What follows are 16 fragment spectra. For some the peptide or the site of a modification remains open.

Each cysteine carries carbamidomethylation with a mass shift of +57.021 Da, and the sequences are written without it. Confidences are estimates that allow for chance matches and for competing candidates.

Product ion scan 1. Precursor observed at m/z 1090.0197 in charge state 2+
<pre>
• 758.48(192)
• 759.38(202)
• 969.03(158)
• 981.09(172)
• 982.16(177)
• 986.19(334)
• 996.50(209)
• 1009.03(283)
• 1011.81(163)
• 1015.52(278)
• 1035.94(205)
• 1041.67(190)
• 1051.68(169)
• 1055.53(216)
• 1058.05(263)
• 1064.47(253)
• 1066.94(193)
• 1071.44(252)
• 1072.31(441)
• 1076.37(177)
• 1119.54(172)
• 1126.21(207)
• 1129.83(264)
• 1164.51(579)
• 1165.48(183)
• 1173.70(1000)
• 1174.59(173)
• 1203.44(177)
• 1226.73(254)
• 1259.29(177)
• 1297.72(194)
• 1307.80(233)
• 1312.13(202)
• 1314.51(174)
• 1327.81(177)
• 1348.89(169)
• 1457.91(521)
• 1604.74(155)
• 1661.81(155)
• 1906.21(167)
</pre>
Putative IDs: {"TDITSGM(ox)GNISAQEGAENIVR": 0.90}
Modified residues: oxidation on M7
Precursor mass error: +1.2 ppm
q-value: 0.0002
Marked peaks:
758.48: y7
982.16: y19²⁺
1015.52: y9
1076.37: b11-NH3
1164.51: b12
1165.48: b12 iso1
1173.70: y11
1174.59: y11 iso1
1457.91: y14
1604.74: y15
1661.81: y16

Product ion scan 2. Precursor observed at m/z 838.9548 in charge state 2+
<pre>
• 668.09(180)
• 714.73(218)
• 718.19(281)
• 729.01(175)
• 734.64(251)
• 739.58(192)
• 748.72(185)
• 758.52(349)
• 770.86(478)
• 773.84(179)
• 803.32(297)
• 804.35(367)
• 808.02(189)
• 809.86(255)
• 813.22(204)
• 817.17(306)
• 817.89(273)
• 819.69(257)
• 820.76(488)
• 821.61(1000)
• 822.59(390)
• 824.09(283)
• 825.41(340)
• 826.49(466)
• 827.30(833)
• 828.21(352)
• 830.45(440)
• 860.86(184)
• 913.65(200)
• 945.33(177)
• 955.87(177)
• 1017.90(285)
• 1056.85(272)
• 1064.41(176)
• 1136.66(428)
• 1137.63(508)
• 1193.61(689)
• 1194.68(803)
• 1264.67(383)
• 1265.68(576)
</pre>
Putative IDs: {"IEAVAGPAFVEYAIAR": 0.90}
Modified residues: none
Precursor mass error: +1.0 ppm
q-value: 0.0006
Protein: Probable alanine--tRNA ligase, chloroplastic (KP509_20G012400, A0A8T2SG54)
Organism: Ceratopteris richardii
Marked peaks:
718.19: y14²⁺
821.61: y7
822.59: y7 iso1
1136.66: y10
1193.61: y11
1264.67: y12

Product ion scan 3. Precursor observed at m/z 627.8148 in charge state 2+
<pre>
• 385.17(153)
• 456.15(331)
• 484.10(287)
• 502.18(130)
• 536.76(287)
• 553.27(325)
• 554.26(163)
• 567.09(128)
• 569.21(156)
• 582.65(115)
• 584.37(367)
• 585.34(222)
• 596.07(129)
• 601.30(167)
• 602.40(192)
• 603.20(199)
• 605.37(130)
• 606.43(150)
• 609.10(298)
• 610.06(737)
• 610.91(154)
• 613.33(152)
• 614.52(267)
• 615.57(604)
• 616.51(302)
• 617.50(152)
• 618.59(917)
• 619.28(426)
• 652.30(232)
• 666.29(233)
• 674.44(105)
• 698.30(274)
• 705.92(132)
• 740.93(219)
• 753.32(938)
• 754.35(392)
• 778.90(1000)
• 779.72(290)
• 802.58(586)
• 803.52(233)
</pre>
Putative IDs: {"EGTDVTVTAFSK": 0.90}
Modified residues: none
Precursor mass error: +0.9 ppm
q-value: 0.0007
Protein: Pyruvate dehydrogenase E1 component subunit beta (KP509_22G055800, A0A8T2S5F7)
Organism: Ceratopteris richardii
Marked peaks:
385.17: b4-H2O
484.10: b5-H2O or y9²⁺
502.18: b5
553.27: y5
603.20: b6
618.59: p-H2O²⁺
652.30: y6
753.32: y7
754.35: y7 iso1

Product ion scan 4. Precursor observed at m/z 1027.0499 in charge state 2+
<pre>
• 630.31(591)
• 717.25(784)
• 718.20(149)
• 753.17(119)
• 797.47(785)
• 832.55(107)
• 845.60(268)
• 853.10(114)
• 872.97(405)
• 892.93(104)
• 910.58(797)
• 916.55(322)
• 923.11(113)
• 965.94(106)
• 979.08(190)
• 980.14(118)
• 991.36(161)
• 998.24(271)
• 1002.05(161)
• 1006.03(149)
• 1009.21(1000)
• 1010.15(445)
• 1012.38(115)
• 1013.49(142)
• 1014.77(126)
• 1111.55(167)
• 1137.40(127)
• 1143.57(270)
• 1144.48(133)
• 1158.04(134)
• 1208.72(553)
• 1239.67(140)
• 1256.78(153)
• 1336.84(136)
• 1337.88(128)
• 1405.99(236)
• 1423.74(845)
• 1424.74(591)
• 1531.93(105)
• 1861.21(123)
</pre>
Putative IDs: {"(ac)-ALEVTQILLNAQSPDGSVR": 0.90}
Modified residues: acetylation on the N-terminus
Precursor mass error: +0.1 ppm
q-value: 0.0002
Protein: Importin N-terminal domain-containing protein (KP509_28G014800, A0A8T2R9S4)
Organism: Ceratopteris richardii
Marked peaks:
630.31: y6
717.25: y7
718.20: y7 iso1
797.47: b7
845.60: y8
910.58: b8
916.55: y9
1013.49: y10-NH3
1143.57: y11
1144.48: y11 iso1
1208.72: b11
1239.67: y12-NH3
1256.78: y12
1336.84: b12
1337.88: b12 iso1
1405.99: b13-H2O
1423.74: b13
1424.74: b13 iso1

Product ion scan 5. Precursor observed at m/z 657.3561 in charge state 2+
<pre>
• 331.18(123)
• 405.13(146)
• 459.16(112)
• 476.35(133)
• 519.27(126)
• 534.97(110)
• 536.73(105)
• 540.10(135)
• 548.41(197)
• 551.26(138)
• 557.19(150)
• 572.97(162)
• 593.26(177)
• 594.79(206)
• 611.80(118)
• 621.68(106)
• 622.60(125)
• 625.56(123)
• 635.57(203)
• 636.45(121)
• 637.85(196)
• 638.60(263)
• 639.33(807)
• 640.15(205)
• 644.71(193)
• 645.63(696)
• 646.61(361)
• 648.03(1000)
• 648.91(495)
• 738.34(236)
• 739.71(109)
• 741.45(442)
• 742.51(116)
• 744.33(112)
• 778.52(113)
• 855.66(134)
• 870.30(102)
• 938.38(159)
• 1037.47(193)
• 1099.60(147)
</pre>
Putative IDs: {"ITDENPSLIVGR": 0.99}
Modified residues: none
Precursor mass error: -0.8 ppm
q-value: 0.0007
Protein: Cupin type-2 domain-containing protein (KP509_29G086500, A0A8T2RBC1)
Organism: Ceratopteris richardii
Marked peaks:
331.18: y3
459.16: b4
557.19: y5
648.03: p-H2O²⁺
741.45: y7
742.51: y7 iso1
855.66: y8
870.30: b8
1099.60: y10

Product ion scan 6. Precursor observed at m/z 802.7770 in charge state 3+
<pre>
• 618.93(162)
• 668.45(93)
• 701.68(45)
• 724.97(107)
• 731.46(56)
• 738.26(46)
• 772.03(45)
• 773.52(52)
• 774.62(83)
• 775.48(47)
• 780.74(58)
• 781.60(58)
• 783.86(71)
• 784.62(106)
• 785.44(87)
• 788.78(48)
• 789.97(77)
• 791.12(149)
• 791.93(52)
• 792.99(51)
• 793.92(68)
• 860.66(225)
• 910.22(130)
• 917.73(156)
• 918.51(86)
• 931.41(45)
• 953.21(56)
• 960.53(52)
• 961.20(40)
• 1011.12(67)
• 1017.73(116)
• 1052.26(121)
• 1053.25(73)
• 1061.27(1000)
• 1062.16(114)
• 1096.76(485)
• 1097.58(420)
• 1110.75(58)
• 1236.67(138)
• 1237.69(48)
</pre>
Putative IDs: {"WVSNTVTAVLVPAHIDSTQIVR": 0.99}
Modified residues: none
Precursor mass error: +1.0 ppm
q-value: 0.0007
Protein: alanine--glyoxylate transaminase (KP509_12G065300, A0A8T2TPJ6)
Organism: Ceratopteris richardii
Marked peaks:
618.93: y11²⁺
668.45: y12²⁺
724.97: y13²⁺
774.62: y14²⁺
860.66: y16²⁺
910.22: y17²⁺
931.41: y8
960.53: y18²⁺
1017.73: y19²⁺
1052.26: y20-H2O²⁺
1061.27: y20²⁺
1110.75: y21²⁺
1236.67: y11
1237.69: y11 iso1

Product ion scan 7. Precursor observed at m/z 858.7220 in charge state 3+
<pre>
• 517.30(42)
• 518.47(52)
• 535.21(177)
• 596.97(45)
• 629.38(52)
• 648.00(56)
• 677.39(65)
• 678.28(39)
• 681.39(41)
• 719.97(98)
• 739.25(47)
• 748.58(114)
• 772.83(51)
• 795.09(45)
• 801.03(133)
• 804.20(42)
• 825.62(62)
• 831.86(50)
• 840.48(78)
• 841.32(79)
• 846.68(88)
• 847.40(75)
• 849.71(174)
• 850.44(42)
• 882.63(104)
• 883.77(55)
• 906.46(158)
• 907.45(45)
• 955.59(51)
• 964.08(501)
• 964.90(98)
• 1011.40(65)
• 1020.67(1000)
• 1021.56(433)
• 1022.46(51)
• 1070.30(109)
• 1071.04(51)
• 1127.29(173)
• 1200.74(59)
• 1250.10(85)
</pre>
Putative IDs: {"SSFNVIDTSQGSGTGNTAMTYHNGK": 0.90}
Modified residues: none
Precursor mass error: -0.4 ppm
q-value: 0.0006
Protein: carotenoid 9,10-dioxygenase (KP509_01G106600, A0A8T2VMP8)
Organism: Ceratopteris richardii
Marked peaks:
517.30: b5-H2O
535.21: b5
648.00: y12²⁺
719.97: y14²⁺ or b15²⁺
748.58: y15²⁺
801.03: y23³⁺
850.44: y7
906.46: y18²⁺
964.08: y19²⁺
1020.67: y20²⁺
1070.30: y21²⁺
1127.29: y22²⁺
1200.74: y23²⁺

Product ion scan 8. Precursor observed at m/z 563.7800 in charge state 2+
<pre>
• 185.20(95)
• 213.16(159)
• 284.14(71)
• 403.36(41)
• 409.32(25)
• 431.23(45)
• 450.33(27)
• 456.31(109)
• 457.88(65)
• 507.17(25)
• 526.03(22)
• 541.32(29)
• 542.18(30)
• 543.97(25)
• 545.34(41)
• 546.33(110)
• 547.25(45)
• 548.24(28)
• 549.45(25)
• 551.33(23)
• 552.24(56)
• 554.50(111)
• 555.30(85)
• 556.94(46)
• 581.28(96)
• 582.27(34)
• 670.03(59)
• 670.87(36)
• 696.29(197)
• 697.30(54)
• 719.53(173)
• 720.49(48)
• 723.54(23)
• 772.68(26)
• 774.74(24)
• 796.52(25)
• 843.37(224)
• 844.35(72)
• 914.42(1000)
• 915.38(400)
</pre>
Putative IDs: {"IVAFDGDFSR": 0.99}
Modified residues: none
Precursor mass error: -0.0 ppm
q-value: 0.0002
Protein: Protein disulfide-isomerase (KP509_28G020200, A0A8T2RBT0)
Organism: Ceratopteris richardii
Marked peaks:
185.20: a2
213.16: b2
284.14: b3
403.36: a4
409.32: y3
431.23: b4
457.88: y8²⁺
546.33: b5
547.25: b5 iso1
554.50: p-H2O²⁺
581.28: y5
582.27: y5 iso1
696.29: y6
697.30: y6 iso1
843.37: y7
844.35: y7 iso1
914.42: y8
915.38: y8 iso1

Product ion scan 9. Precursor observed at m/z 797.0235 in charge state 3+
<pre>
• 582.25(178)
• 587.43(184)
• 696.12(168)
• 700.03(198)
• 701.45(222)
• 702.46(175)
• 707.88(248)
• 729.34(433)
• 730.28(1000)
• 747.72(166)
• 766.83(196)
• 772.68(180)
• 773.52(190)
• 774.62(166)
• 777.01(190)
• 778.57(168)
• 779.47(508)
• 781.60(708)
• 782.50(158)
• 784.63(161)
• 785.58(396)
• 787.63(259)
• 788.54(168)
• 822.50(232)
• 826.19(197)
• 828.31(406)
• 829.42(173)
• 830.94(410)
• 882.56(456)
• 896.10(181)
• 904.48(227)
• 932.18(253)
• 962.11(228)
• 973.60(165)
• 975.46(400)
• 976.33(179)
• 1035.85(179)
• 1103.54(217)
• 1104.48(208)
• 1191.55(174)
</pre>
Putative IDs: {"FDHNDPDFLNAQFVFYDER": 0.90}
Modified residues: none
Precursor mass error: +1.7 ppm
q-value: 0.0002
Protein: Tyrosinase copper-binding domain-containing protein (KP509_05G097300, A0A8T2UP64)
Organism: Ceratopteris richardii
Marked peaks:
582.25: y4
701.45: y11²⁺
707.88: b12²⁺
729.34: y5
781.60: b13²⁺
828.31: y6
829.42: y6 iso1
830.94: b14²⁺
904.48: b15²⁺
975.46: y7
976.33: y7 iso1
1103.54: y8

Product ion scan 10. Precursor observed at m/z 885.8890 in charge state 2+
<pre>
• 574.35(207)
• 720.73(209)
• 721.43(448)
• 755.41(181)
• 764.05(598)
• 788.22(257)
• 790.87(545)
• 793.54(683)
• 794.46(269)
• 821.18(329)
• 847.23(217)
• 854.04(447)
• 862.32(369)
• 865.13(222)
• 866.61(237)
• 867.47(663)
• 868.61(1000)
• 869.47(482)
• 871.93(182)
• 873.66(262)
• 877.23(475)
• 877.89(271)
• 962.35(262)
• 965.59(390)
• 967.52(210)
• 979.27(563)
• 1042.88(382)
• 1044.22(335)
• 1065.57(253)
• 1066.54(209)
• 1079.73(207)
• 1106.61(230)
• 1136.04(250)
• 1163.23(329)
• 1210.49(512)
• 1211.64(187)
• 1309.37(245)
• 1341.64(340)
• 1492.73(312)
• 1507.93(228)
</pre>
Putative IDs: {"MLMSGGEQM(ox)TDEALNK": 0.85}
Modified residues: oxidation on M9
Precursor mass error: +0.0 ppm
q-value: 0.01
Protein: Tyrosinase copper-binding domain-containing protein (KP509_03G064800, A0A8T2V7L2)
Organism: Ceratopteris richardii
Marked peaks:
574.35: y5
764.05: y14²⁺
877.23: p-H2O²⁺
1065.57: y9
1066.54: y9 iso1
1309.37: b12-NH3

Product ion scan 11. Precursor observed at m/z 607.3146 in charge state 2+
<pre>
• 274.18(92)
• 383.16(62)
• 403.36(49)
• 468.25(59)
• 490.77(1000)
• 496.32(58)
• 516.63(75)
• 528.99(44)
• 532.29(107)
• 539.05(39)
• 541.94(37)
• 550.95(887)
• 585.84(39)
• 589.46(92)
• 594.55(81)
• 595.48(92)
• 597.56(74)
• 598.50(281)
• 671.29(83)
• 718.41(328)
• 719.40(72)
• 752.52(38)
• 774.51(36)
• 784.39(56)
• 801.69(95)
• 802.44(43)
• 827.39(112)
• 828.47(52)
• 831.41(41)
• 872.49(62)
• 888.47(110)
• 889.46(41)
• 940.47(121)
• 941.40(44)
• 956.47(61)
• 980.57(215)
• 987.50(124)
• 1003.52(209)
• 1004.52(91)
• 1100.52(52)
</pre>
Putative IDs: {"LPDGLWEEVR": 0.99}
Modified residues: none
Precursor mass error: +0.6 ppm
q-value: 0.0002
Protein: Pyruvate, phosphate dikinase (KP509_21G000900, A0A8T2S8S2)
Organism: Ceratopteris richardii
Marked peaks:
274.18: y2
383.16: b4
403.36: y3
468.25: a5
496.32: b5
532.29: y4
550.95: y9²⁺
598.50: p-H2O²⁺
718.41: y5
719.40: y5 iso1
831.41: y6
888.47: y7
889.46: y7 iso1
940.47: b8
941.40: b8 iso1
1003.52: y8
1004.52: y8 iso1
1100.52: y9

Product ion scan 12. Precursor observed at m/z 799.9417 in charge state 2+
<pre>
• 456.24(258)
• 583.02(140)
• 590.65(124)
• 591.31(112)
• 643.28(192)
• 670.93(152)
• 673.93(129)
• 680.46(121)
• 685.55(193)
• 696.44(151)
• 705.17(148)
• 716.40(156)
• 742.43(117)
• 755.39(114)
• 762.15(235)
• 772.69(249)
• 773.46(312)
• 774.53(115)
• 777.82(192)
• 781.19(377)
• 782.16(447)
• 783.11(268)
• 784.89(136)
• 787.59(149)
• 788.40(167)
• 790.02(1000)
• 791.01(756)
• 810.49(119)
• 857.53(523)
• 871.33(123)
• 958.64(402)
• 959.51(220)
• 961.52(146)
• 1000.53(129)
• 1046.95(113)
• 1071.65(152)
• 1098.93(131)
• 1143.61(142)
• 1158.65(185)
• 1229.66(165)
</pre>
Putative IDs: {"LQQASLTGESQPVLK": 0.99}
Modified residues: none
Precursor mass error: +0.8 ppm
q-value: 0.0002
Protein: P-type Ca(2+) transporter (KP509_02G023900, A0A8T2V3Z3)
Organism: Ceratopteris richardii
Marked peaks:
456.24: y4
742.43: b7
857.53: y8
958.64: y9
959.51: y9 iso1
1071.65: y10
1143.61: b11
1158.65: y11
1229.66: y12

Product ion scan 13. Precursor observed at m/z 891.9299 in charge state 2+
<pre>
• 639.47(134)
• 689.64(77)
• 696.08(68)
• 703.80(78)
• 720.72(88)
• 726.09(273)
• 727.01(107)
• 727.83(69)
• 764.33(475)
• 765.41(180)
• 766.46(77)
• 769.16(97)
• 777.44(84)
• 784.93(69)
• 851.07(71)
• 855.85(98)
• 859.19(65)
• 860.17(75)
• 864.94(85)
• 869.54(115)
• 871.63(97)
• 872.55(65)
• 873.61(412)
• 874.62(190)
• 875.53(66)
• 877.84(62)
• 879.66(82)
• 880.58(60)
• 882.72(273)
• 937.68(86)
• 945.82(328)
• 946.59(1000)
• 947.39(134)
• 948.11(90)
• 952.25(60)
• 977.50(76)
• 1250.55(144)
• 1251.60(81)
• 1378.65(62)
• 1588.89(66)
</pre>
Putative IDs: {"VFGTGAGSEEATTLEASR": 0.90}
Modified residues: none
Precursor mass error: +1.2 ppm
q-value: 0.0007
Protein: Serine/threonine-protein phosphatase 2A 55 kDa regulatory subunit B (KP509_36G055800, A0A8T2QCQ3)
Organism: Ceratopteris richardii
Marked peaks:
769.16: y16²⁺
777.44: y7
882.72: p-H2O²⁺
977.50: y9
1250.55: y12
1251.60: y12 iso1
1378.65: y14

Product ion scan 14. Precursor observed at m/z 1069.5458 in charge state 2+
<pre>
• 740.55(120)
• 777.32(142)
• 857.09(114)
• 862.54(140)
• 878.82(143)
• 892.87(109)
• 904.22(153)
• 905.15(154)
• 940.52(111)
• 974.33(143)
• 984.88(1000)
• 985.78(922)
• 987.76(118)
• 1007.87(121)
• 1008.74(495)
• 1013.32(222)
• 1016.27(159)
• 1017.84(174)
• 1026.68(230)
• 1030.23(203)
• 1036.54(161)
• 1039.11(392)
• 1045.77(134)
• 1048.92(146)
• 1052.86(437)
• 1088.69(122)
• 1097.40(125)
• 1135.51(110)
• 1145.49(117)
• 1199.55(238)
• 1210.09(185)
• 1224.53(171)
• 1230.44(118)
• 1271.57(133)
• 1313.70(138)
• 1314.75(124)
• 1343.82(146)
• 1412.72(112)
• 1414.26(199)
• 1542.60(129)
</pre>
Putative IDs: {"AVPSGDSLVIM(ox)GNVASGPPPEK": 0.60}
Marked peaks:
984.88: y20²⁺
1052.86: y11
1199.55: y12

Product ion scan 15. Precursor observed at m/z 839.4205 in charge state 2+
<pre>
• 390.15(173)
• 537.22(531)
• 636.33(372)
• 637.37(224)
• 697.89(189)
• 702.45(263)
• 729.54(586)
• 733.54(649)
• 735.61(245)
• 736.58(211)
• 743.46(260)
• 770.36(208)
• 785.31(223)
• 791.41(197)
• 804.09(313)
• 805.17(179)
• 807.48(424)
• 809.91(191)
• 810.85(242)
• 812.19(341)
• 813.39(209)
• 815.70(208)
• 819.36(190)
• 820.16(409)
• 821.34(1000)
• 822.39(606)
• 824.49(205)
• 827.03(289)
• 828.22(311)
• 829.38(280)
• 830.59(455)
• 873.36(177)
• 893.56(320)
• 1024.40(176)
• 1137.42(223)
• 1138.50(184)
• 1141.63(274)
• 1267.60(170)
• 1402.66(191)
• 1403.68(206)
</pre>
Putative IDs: {"LVAQEEDGTVVFGEGK": 0.99}
Modified residues: none
Precursor mass error: +0.4 ppm
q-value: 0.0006
Protein: FAS1 domain-containing protein (KP509_29G023000, A0A8T2R7N6)
Organism: Ceratopteris richardii
Marked peaks:
390.15: y4
537.22: y5
636.33: y6
697.89: y13²⁺
733.54: y14²⁺
735.61: y7
785.31: b7
819.36: y8-NH3
824.49: b8-H2O
830.59: p-H2O²⁺
893.56: y9
1024.40: b10-H2O
1137.42: y11
1138.50: y11 iso1
1141.63: b11

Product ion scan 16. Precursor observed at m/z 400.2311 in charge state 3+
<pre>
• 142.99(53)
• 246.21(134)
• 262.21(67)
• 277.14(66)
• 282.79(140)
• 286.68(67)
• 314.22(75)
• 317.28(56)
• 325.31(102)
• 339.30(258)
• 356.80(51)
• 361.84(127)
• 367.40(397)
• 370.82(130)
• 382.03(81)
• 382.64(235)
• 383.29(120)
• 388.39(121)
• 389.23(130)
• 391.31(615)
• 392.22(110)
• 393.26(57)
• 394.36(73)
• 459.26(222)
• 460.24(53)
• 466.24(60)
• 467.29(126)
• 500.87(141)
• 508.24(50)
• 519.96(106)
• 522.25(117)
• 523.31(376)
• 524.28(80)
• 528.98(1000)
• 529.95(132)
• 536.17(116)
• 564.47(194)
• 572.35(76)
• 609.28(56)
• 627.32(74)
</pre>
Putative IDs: {"AAGKDPSLAALGK": 0.99}
Modified residues: none
Precursor mass error: -0.2 ppm
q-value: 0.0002
Protein: Uncharacterized protein (KP509_20G033200, A0A8T2SF07)
Organism: Ceratopteris richardii
Marked peaks:
142.99: b2
286.68: y6²⁺
314.22: b7²⁺
317.28: y3
361.84: b8-H2O²⁺
370.82: b8²⁺
388.39: y4
394.36: p-H2O³⁺
459.26: y5
460.24: y5 iso1
519.96: y11-H2O²⁺
522.25: b6-H2O
528.98: y11²⁺
564.47: y12²⁺
572.35: y6
609.28: b7-H2O
627.32: b7

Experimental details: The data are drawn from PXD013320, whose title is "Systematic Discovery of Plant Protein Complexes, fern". Source species: Ceratopteris richardii. The protein sample was treated with trypsin for digestion. The data come from Orbitrap Fusion. MS2 resolution: low (0.5 m/z tolerance).